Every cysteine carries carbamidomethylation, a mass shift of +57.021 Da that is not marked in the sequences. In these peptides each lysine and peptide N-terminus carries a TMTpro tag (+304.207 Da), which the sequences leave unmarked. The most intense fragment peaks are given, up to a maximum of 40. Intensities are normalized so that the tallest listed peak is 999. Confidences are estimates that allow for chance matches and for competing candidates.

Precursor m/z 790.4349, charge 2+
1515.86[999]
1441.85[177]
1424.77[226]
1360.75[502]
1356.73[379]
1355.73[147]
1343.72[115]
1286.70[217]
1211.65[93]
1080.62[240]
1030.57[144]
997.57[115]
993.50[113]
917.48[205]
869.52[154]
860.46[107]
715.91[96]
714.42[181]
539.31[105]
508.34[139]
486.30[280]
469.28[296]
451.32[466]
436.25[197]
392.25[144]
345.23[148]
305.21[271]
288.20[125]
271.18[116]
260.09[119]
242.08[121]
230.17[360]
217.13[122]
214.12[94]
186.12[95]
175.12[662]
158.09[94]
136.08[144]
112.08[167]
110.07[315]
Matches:
1. MM[Oxidation]QGGVGIPTIR: 0.95
Calculated mass: 1578.8547 Da
Precursor error: +0.4 ppm
Share of listed intensity explained: 35%
Cleavages seen: 6 of 11
From protein: Casein kinase I isoform delta (CSNK1D, P48730)
Position in protein: 58-69
Observed mass: 1578.855 Da
Assignments:
175.12,y1
469.28,y4-17
486.30,y4
305.21,intact tag
1080.62,y11-64
917.48,b7-64
436.25,b1
869.52,y9
1030.57,b8-64
288.20,y2
271.18,y2-17
997.57,y10
860.46,b6-64
214.12,internal GGV
158.09,y1-17

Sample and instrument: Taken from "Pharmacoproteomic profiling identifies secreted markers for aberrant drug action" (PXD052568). Biological source: Homo sapiens. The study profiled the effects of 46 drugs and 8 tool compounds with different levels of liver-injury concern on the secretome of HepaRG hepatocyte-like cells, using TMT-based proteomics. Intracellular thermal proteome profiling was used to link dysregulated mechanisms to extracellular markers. Experimental condition: strain: HepaRG. Digested with trypsin.